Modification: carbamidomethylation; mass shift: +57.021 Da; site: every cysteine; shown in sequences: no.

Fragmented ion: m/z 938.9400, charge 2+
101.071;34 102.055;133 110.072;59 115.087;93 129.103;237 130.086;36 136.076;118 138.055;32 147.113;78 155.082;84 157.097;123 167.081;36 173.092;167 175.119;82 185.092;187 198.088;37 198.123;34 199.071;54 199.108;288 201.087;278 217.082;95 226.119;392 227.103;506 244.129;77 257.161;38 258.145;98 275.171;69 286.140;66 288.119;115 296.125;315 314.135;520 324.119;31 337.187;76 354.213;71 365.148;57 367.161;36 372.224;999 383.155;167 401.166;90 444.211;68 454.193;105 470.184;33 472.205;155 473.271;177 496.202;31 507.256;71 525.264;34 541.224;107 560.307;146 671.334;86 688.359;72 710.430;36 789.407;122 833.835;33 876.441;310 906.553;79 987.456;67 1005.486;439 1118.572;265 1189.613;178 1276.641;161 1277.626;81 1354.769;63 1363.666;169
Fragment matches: [(372.224, "y(3)"), (314.135, "int(ESP)"), (227.103, "int(PE)"), (1005.486, "y(9)"), (226.119, "int(PQ)"), (296.125, "int(ESP-H2O)"), (876.441, "y(8)"), (199.108, "int(TP)"), (201.087, "b(2)"), (1118.572, "y(10)"), (129.103, "y(1)-H2O"), (185.092, "int(SP)"), (1189.613, "y(11)"), (473.271, "y(4)"), (1363.666, "y(13)"), (173.092, "a(2)"), (1276.641, "y(12)"), (472.205, "int(PESSA)"), (560.307, "y(5)"), (102.055, "imm(E)"), (157.097, "int(SP-CO)"), (789.407, "y(7)"), (288.119, "b(3)"), (258.145, "y(2)-NH3"), (217.082, "int(ES)"), (401.166, "int(SPES)"), (671.334, "y(6)-NH3"), (147.113, "y(1)"), (688.359, "y(6)"), (354.213, "y(3)-H2O"), (275.171, "y(2)"), (286.140, "int(STP)"), (199.071, "int(ES-H2O)"), (257.161, "y(2)-H2O"), (130.086, "y(1)-NH3"), (367.161, "b(4)-H2O"), (167.081, "int(SP-H2O)"), (101.071, "imm(Q)"), (198.123, "int(PQ-CO)"), (496.202, "b(5)-H2O")]
Peptide: AESPESSAIESTQSTPQK
Match confidence: 99%
Modifications: none | Formula: C76H125N21O34 | Error: -2.3 ppm | Share of listed intensity explained: 81% | Protein: Sister chromatid cohesion protein PDS5 homolog B (PDS5B, Q9NTI5) | Observed mass: 1875.865 Da | Order not shown by the fragments: A1-E2, P4-E5

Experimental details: Sample from Homo sapiens. Conditions of this sample: material: peripheral blood mononuclear cells; treatment: inflammatory stimulation; extract: nuclear proteins; method: Q Exactive LC-MS/MS. The protease used was trypsin. Peptide fragmentation: HCD.